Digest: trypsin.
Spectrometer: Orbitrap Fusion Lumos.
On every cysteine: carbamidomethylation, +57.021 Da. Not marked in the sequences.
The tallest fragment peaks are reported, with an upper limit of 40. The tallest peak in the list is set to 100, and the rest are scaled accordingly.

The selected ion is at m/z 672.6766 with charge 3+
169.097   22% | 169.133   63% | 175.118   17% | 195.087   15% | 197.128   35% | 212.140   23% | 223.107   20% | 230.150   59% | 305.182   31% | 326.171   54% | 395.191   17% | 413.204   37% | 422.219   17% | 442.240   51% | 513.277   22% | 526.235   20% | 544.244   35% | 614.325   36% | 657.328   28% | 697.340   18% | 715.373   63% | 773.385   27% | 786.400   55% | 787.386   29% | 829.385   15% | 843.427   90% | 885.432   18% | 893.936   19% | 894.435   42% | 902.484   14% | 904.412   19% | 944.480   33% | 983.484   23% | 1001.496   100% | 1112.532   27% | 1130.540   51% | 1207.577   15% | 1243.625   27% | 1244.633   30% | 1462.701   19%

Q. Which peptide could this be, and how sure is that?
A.
1. TKPVESMLEGTGATTAHGTK [99%]

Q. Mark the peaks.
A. 169.133 = PV-CO internal, 195.087 = HG internal, 197.128 = PV internal, 212.140 = b2-H2O, 230.150 = b2, 305.182 = y3, 326.171 = PVE internal, 413.204 = PVES internal, 422.219 = y9++, 442.240 = y4, 513.277 = y5, 544.244 = PVESM internal, 614.325 = y6, 657.328 = PVESML internal, 715.373 = y7, 773.385 = b7, 843.427 = y9, 893.936 = y18++, 944.480 = y10, 983.484 = y11-H2O, 1001.496 = y11, 1112.532 = y12-H2O, 1130.540 = y12, 1243.625 = y13, 1244.633 = y13 isotope

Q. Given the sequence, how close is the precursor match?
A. Referenced to the computed m/z of 672.6737, the error is +4.3 ppm.

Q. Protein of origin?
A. Probable cationic amino acid transporter (SLC7A14, A0A6J2CF72), residues 29 to 48.